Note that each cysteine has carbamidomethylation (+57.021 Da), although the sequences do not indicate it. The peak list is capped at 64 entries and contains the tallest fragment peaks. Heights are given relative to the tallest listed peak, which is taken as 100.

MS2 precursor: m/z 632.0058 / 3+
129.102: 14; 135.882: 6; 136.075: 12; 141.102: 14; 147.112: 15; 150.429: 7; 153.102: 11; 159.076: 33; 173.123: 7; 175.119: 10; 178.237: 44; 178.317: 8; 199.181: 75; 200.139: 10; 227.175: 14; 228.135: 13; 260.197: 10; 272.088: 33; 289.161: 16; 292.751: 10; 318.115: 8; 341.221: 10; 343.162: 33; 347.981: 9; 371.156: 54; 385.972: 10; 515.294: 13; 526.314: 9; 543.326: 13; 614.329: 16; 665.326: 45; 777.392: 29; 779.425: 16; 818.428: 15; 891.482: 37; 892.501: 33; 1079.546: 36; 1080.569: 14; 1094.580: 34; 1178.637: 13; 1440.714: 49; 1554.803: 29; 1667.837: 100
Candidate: LLNLMMVGLQHEPDRK [45%] / LINLMMVGLQHEPDRK [45%]
The I/L forms fit the peaks equally well.
Neutral mass: 1892.996 Da
Peak identities, assuming the first:
1667.837	y14
199.181	a2
1440.714	y12
1079.546	y9
777.392	y13 2+
147.112	y1
227.175	b2
129.102	y1-H2O
1178.637	y10
515.294	y4
341.221	b3

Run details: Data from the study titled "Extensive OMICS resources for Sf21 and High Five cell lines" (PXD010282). The study's record names Spodoptera frugiperda and Trichoplusia ni. Experimental condition: strain: High Five; material: cells; extract: tryptic peptides, high pH reversed-phase prefractionated; method: MaxQuant Andromeda peak list, HCD FTMS. Cleavage enzyme: trypsin. Processing: isotope clusters collapsed and converted to charge 1; other peaks left as measured.